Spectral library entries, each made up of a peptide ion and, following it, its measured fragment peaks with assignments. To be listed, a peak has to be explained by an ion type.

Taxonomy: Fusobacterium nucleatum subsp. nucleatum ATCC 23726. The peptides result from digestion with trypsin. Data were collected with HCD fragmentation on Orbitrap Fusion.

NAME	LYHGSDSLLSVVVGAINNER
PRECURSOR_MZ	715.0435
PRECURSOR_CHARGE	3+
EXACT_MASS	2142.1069
[175.119:105] (y1)
[201.124:86] (SL internal)
[528.263:106] (b10-H2O++)
[532.248:191] (y4)
[645.332:190] (y5)
[742.318:84] (b7-H2O)
[760.329:144] (b7)
[773.392:1000] (y7)
[855.404:157] (b8-H2O)
[872.461:578] (y8)
[873.410:175] (b8)
[971.529:260] (y9)
[986.497:130] (b9)
[1055.518:436] (b10-H2O)
[1073.529:137] (b10)
[1154.586:140] (b11-H2O)
[1172.596:80] (b11)
END
ID confidence: 0.99

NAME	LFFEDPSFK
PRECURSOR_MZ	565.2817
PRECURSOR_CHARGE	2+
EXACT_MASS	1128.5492
[120.081:1000] (Imm-F)
[129.102:183] (y1-H2O)
[130.086:69] (y1-NH3)
[147.113:138] (y1)
[167.082:64] (PS-H2O internal)
[185.092:77] (PS internal)
[233.165:583] (a2)
[249.124:76] (FE-CO internal)
[261.159:146] (b2)
[277.119:121] (FE internal)
[294.182:218] (y2)
[381.214:114] (y3)
[392.146:83] (FED internal)
[460.256:94] (y4-H2O)
[478.267:906] (y4)
[593.294:93] (y5)
[722.337:101] (y6)
[869.406:237] (y7)
END
ID confidence: 0.99

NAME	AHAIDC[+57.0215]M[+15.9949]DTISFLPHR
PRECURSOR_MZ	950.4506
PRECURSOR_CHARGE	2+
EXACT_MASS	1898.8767
[175.119:572] (y1)
[181.109:207] (a2)
[209.104:1000] (b2)
[280.141:846] (b3)
[409.232:620] (y3)
[522.315:207] (y4)
[668.285:220] (b6)
[756.418:495] (y6)
[970.547:203] (y8)
[1085.573:215] (y9)
[1491.677:251] (b13)
END
ID confidence: 0.99

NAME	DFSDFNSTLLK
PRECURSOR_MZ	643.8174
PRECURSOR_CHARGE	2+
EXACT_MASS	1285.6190
[120.081:296] (Imm-F)
[129.102:109] (y1-H2O)
[130.086:101] (y1-NH3)
[147.113:216] (y1)
[197.129:90] (TL-H2O internal)
[199.181:51] (LL-CO internal)
[215.139:153] (TL internal)
[227.176:55] (LL internal)
[235.108:1000] (a2)
[260.197:186] (y2)
[263.103:140] (b2)
[373.282:196] (y3)
[474.329:42] (y4)
[561.362:61] (y5)
[675.405:87] (y6)
[822.474:108] (y7)
[937.500:65] (y8)
[1024.532:159] (y9)
END
ID confidence: 0.99